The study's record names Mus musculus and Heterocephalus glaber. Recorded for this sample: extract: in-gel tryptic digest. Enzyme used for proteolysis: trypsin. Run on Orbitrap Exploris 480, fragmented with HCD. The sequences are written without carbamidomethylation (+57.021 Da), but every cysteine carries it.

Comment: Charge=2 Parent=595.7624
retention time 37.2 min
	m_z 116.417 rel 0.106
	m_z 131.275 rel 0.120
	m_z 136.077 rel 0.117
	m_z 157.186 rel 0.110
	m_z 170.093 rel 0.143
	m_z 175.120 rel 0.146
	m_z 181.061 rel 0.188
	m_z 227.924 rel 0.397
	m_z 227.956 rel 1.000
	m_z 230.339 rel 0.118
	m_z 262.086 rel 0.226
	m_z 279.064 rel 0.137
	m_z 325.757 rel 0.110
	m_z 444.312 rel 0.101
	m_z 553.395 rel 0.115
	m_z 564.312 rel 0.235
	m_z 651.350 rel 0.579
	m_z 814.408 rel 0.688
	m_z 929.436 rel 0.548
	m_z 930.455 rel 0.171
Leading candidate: NM[Oxidation]DYSFLER, probability 99%
Modified residues: oxidation on M2 | Molecular formula: C51H75N13O18S | Calculated monoisotopic mass: 1189.5074 Da | Share of listed intensity explained: 47% | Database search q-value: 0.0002 | Measured neutral mass: 1189.510 Da | Order not fixed by the main ion series: N1-M2, F6-E8
Peak annotations:
	m_z 116.417 rel 0.106 id n/a
	m_z 131.275 rel 0.120 id n/a
	m_z 136.077 rel 0.117 id immonium Y
	m_z 157.186 rel 0.110 id n/a
	m_z 170.093 rel 0.143 id n/a
	m_z 175.120 rel 0.146 id y1
	m_z 181.061 rel 0.188 id n/a
	m_z 227.924 rel 0.397 id n/a
	m_z 227.956 rel 1.000 id n/a
	m_z 230.339 rel 0.118 id n/a
	m_z 262.086 rel 0.226 id b2
	m_z 279.064 rel 0.137 id n/a
	m_z 325.757 rel 0.110 id n/a
	m_z 444.312 rel 0.101 id n/a
	m_z 553.395 rel 0.115 id n/a
	m_z 564.312 rel 0.235 id y4
	m_z 651.350 rel 0.579 id y5
	m_z 814.408 rel 0.688 id y6
	m_z 929.436 rel 0.548 id y7
	m_z 930.455 rel 0.171 id n/a